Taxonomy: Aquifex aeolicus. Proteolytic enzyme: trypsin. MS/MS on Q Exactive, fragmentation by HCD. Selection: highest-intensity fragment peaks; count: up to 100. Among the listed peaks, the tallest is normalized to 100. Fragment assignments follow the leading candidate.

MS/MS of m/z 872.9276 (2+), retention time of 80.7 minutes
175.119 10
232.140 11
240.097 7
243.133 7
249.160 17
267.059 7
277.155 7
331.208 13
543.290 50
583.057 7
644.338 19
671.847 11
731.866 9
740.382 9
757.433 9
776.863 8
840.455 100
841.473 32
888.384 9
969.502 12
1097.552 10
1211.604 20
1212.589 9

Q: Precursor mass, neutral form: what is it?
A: Computed: 1743.841 Da. Method: (m/z − 1.00728) × 2.

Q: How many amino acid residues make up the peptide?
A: 15 residues.

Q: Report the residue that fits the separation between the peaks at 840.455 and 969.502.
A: The match is glutamate (E): gap 129.047, residue mass 129.043.

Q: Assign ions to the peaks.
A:
y1+: 175.12
y2+: 232.14
y3+: 331.21
y5+: 543.29
y6+: 644.34
y8+: 840.46
y9+: 969.50
y10+: 1097.55
y11+: 1211.60
b2+: 277.16
b7-NH3+: 888.38
a2+: 249.16
int. LE: 243.13

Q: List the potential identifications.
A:
#1 YLEQNQEPVTPDVGR (0.99)

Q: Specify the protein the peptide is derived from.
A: Putative gluconeogenesis factor (aq_778, O66974), residues 270 to 284.

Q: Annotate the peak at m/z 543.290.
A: m/z 543.290, ion y5+, the last 5 residues (PDVGR), charge 1+.